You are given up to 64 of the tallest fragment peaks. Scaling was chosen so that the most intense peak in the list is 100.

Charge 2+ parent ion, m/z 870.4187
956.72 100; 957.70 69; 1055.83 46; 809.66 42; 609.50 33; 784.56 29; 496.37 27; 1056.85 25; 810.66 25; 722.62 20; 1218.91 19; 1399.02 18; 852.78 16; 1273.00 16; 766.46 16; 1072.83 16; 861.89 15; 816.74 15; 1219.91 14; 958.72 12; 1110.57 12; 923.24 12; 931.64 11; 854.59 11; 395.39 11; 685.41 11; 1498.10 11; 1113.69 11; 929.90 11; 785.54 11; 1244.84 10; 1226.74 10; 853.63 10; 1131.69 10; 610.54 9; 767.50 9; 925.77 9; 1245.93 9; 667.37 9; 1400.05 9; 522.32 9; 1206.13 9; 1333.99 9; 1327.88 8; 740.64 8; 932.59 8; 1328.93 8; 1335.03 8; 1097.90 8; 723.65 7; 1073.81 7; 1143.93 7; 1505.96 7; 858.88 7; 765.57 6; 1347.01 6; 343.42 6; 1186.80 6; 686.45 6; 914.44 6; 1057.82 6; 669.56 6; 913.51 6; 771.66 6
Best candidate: FSGDDYVFSLLTGYR (confidence 99%)
Modifications: none
Formula: C81H114N18O25
Error: +1.5 ppm
Explained intensity: 71%
Cleavages seen: 10 of 14
Observed mass: 1738.823 Da
Order not fixed by the main ion series: F1-S2, G3-D4, G13-R15
Peaks accounted for: 395.39 y3+, 496.37 y4+, 522.32 b5+, 609.50 y5+, 610.54 y5+ M+1, 667.37 b6-H2O+, 685.41 b6+, 686.45 b6+ M+1, 722.62 y6+, 723.65 y6+ M+1, 766.46 b7-H2O+, 767.50 b7-H2O+ M+1, 784.56 b7+, 785.54 b7+ M+1, 809.66 y7+, 810.66 y7+ M+1, 861.89 precursor-H2O++, 913.51 b8-H2O+, 931.64 b8+, 932.59 b8+ M+1, 956.72 y8+, 957.70 y8+ M+1, 1055.83 y9+, 1056.85 y9+ M+1, 1113.69 b10-H2O+, 1131.69 b10+, 1218.91 y10+, 1219.91 y10+ M+1, 1226.74 b11-H2O+, 1244.84 b11+, 1245.93 b11+ M+1, 1327.88 b12-H2O+, 1328.93 b12-H2O+ M+1, 1333.99 y11+, 1335.03 y11+ M+1, 1505.96 y13+

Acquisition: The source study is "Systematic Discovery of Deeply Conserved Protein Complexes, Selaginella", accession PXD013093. organism=Selaginella moellendorffii. Sample conditions: run type: fraction series; material: green tissue; extract: native protein extract, size exclusion chromatography; fraction: SEC fraction 12. Proteins were subjected to digestion with trypsin. Analysis was carried out on Orbitrap Fusion Lumos. The fragment scans are low resolution (about ±0.5 m/z).